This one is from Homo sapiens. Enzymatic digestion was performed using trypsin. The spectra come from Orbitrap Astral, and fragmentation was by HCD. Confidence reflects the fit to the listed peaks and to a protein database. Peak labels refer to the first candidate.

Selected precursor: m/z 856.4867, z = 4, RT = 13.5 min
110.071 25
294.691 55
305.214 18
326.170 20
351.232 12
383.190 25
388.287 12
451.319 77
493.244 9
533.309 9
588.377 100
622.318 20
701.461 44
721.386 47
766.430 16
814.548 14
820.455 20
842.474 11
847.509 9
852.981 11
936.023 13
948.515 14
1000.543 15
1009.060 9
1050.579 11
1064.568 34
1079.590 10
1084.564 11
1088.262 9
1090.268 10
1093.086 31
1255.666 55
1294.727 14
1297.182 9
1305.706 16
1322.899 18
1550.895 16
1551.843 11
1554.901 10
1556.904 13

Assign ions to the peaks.
y1 +K(tmtpro) 451.32
y2 +H 588.38
y2++ 294.69
y3 +I 701.46
y3++ 351.23
y4 +I 814.55
y5+++ +V 305.21
b3 +(tmtpro)-GME 622.32
b4 +V 721.39
b5 +V 820.46
b6 +Q 948.52
b11++ 766.43
b14++ +PIE 936.02
b15++ +E 1000.54
b16++ +Q 1064.57
b17++ +G 1093.09
b20++ +PLD 1255.67
b17-NH3++ 1084.56
internal-PLD 326.17
internal-GPLD 383.19
imm H 110.07

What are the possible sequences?
1. (tmtpro)-GMEVVQLNLSRPIEEQGPLDVIIHK(tmtpro) (prob. 0.99)

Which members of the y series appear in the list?
y1, y2, y3, y4 and y5.

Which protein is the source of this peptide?
Inositol-tetrakisphosphate 1-kinase (ITPK1, Q13572), residues 35 to 59.

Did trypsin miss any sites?
Missed sites: 0.